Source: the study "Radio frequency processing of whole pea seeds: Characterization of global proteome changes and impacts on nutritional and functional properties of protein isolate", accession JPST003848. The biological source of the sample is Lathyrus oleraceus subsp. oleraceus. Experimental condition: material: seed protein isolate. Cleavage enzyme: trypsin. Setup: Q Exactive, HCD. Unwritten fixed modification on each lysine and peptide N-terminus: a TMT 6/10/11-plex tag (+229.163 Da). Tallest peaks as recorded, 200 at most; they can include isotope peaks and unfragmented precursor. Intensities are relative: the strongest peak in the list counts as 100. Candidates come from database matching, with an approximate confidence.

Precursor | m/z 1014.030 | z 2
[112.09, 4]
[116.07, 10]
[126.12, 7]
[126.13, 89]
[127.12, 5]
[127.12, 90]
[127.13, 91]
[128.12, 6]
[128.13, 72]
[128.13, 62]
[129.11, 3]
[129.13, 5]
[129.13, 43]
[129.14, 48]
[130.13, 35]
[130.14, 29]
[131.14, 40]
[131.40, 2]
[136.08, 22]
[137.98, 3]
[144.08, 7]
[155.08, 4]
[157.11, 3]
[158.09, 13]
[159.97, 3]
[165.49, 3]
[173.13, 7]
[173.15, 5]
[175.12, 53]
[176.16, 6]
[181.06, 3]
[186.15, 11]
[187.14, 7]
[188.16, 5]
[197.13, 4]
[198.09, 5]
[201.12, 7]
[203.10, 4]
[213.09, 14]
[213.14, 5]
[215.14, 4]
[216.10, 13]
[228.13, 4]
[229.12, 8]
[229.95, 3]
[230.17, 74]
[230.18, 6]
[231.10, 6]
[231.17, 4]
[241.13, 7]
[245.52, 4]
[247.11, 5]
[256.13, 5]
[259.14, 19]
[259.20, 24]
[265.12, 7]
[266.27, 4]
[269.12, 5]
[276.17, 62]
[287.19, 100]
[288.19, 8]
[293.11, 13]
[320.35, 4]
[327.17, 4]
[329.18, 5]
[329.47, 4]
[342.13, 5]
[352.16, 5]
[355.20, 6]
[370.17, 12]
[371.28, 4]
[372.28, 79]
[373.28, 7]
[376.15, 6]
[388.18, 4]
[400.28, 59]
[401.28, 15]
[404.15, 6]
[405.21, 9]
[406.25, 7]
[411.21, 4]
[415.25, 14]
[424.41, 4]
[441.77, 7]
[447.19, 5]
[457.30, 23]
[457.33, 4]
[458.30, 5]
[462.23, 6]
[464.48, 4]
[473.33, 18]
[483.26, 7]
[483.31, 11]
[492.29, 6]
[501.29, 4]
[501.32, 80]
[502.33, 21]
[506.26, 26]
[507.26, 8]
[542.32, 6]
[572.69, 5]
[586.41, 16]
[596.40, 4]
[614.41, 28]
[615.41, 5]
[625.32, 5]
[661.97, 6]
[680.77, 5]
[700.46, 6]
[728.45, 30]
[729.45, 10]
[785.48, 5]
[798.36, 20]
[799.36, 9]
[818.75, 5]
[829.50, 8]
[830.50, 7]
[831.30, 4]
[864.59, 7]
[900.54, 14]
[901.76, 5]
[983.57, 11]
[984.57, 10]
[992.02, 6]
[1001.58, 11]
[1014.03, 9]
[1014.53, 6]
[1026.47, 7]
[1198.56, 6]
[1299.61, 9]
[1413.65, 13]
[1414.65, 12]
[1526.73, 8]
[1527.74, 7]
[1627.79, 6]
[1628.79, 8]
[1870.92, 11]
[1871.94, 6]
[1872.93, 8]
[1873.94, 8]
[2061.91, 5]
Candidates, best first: {"GITINTATVEYETETR": 0.99}
Formula: C84[13C]4H144N21[15N]O32 | Calculated mass: 2026.0422 Da | Backbone bonds with an ion: 13 of 15 | Order not fixed by the main ion series: V9-E10, Y11-E12
Fragment ions: imm R-NH3 at 112.09 | reporter at 126.12 | reporter at 126.13 | reporter at 127.12 | reporter at 127.12 | reporter at 127.13 | reporter at 128.12 | reporter at 128.13 | reporter at 128.13 | imm R at 129.11 | reporter at 129.13 | reporter at 129.13 | reporter at 129.14 | reporter at 130.13 | reporter at 130.14 | reporter at 131.14 | imm Y at 136.08 | y1-H2O at 157.11 | y1-NH3 at 158.09 | internal-TV-CO at 173.13 | y1 at 175.12 | internal-IT-CO at 187.14 | internal-IT-H2O at 197.13 | internal-NT-H2O at 198.09 | internal-TV at 201.12 | internal-ET-CO at 203.10 | internal-ET-H2O at 213.09 | internal-IT at 215.14 | internal-NT at 216.10 | internal-IN at 228.13 | internal-VE at 229.12 | cleaved tag at 230.17 | internal-ET at 231.10 | cleaved tag M+1 at 231.17 | y2-NH3 at 259.14 | a1 at 259.20 | internal-EY-CO at 265.12 | y2 at 276.17 | b1 at 287.19 | b1 M+1 at 288.19 | internal-EY at 293.11 | internal-TIN at 329.18 | a2 at 372.28 | a2 M+1 at 373.28 | y3-NH3 at 388.18 | b2 at 400.28 | b2 M+1 at 401.28 | y3 at 405.21 | a3 at 473.33 | b3-H2O at 483.31 | b3 at 501.32 | b3 M+1 at 502.33 | y4 at 506.26 | y4 M+1 at 507.26 | a4 at 586.41 | b4-H2O at 596.40 | b4 at 614.41 | b4 M+1 at 615.41 | a5 at 700.46 | b5 at 728.45 | b5 M+1 at 729.45 | y6 at 798.36 | y6 M+1 at 799.36 | b6 at 829.50 | b6 M+1 at 830.50 | b7 at 900.54 | b8-H2O at 983.57 | b8-H2O M+1 at 984.57 | b8 at 1001.58 | precursor(2+) at 1014.03 | precursor(2+) M+1 at 1014.53 | y8 at 1026.47 | y10 at 1198.56 | y11 at 1299.61 | y12 at 1413.65 | y12 M+1 at 1414.65 | y13 at 1526.73 | y13 M+1 at 1527.74 | y14 at 1627.79 | y14 M+1 at 1628.79